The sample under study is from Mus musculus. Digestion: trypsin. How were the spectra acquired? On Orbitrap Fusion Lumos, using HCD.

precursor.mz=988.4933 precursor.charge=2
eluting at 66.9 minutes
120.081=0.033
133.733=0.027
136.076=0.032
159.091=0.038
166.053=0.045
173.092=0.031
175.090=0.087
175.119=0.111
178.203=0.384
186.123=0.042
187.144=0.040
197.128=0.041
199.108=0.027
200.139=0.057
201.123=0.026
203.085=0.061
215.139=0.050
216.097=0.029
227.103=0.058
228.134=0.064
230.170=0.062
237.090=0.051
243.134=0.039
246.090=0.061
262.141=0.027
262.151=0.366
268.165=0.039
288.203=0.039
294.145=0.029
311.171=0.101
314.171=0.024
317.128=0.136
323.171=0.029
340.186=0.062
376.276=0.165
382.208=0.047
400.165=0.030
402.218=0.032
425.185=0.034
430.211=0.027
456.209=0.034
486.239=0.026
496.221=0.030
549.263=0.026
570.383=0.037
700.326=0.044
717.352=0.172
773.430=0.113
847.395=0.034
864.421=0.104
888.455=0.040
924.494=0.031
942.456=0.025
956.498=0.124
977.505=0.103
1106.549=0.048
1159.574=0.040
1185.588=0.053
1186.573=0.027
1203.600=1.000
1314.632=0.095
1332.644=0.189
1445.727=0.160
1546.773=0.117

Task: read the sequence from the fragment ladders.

The neutral mass of the precursor (m/z 988.4933, 2+) is 1974.972 Da.

y series from the C-terminal end, starting value H2O + H+ (19.018):
y1 175.119: +156.101 = R
y2 262.151: +87.032 = S
y? 549.263: +287.112 = a gap (could be T + W, in either order)
y? 717.352: +168.089 = a gap (could be A + P, in either order)
y? 864.421: +147.069 = F
y? 977.505: +113.084 = L/I
y? 1106.549: +129.044 = E
y? 1203.600: +97.051 = P
y? 1332.644: +129.044 = E
y? 1445.727: +113.083 = L/I
y? 1546.773: +101.046 = T
From the last y ion to the intact peptide (MH+): 429.21 = residues not identified by this step

b series | from N-terminus | start H+ (1.007):
b2 203.085: +202.078 = a gap (could be A + M, or D + S, or T + T, in either order)
b3 317.128: +114.043 = N
b4 430.211: +113.083 = L/I

Combined: [202.078]NLTLEPELF[168.089][287.112]SR. These steps give only the mass of each gap. Read L as L or I.

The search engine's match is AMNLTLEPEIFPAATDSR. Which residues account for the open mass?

Gap 202.078 -> AM (202.078)
Gap 168.089 -> PA (168.090)
Gap 287.112 -> ATD (287.112)
Peptide mass: 1974.972 Da (calculated).

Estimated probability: 0.99
Assignments: 120.081 = imm. F | 173.092 = int(AT) | 175.090 = a2 | 175.119 = y1 | 187.144 = int(LT-CO) | 197.128 = int(LT-H2O) | 199.108 = int(EP-CO) | 200.139 = int(NL-CO) | 203.085 = b2 | 215.139 = int(LT) | 227.103 = int(EP) | 228.134 = int(NL) | 243.134 = int(LE) | 246.090 = int(MN) | 262.151 = y2 | 317.128 = b3 | 340.186 = int(LEP) | 402.218 = a4 | 430.211 = b4 | 456.209 = int(PAATD) | 549.263 = y5 | 700.326 = y7-NH3 | 717.352 = y7 | 847.395 = y8-NH3 | 864.421 = y8 | 977.505 = y9 | 1106.549 = y10 | 1185.588 = y11-H2O | 1186.573 = y11-NH3 | 1203.600 = y11 | 1314.632 = y12-H2O | 1332.644 = y12 | 1445.727 = y13 | 1546.773 = y14